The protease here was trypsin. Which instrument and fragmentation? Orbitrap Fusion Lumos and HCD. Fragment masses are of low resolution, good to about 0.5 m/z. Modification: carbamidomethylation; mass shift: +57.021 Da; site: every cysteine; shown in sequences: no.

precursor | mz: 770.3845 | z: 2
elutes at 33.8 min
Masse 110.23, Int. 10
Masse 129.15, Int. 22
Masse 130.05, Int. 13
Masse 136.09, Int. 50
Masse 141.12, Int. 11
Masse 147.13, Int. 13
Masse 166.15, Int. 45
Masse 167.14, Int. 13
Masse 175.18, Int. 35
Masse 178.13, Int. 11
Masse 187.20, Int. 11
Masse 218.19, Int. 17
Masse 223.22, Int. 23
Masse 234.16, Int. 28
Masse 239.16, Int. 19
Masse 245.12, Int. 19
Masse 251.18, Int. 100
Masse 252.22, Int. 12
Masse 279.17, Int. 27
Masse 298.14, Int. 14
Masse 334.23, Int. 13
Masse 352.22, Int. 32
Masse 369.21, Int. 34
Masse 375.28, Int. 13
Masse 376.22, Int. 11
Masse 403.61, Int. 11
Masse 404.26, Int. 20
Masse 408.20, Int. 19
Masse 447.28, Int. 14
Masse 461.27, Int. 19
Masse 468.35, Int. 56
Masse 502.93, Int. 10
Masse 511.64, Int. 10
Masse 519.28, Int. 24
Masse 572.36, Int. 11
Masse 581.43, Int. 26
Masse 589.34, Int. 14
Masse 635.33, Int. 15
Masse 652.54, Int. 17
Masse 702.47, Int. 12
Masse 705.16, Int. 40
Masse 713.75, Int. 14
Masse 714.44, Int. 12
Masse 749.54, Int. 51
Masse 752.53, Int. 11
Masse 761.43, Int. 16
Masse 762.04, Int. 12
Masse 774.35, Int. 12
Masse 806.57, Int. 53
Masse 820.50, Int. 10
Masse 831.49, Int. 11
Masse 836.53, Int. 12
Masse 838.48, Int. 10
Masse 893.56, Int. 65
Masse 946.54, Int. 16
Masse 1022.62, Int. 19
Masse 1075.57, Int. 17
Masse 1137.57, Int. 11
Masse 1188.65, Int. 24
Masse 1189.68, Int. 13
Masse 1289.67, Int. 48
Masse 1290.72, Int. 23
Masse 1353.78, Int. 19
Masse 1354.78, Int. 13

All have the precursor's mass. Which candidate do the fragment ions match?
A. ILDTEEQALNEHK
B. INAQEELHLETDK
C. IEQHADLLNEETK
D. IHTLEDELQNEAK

IHTLEDELQNEAK, listed as D.

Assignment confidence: secure, 99%
Labelled peaks: y1 = 147.13, y2 = 218.19, y4 = 461.27, y5 = 589.34, y6 = 702.47, y7 = 831.49, y8 = 946.54, y9 = 1075.57, y10 = 1188.65, y11 = 1289.67, b2 = 251.18, b3 = 352.22, b7 = 838.48, y1-H2O = 129.15, y5-NH3 = 572.36, b3-H2O = 334.23, b4-H2O = 447.28, b7-H2O = 820.50, a2 = 223.22, precursor-H2O 2+ = 761.43, imm. H = 110.23, y10 13C = 1189.68, y11 13C = 1290.72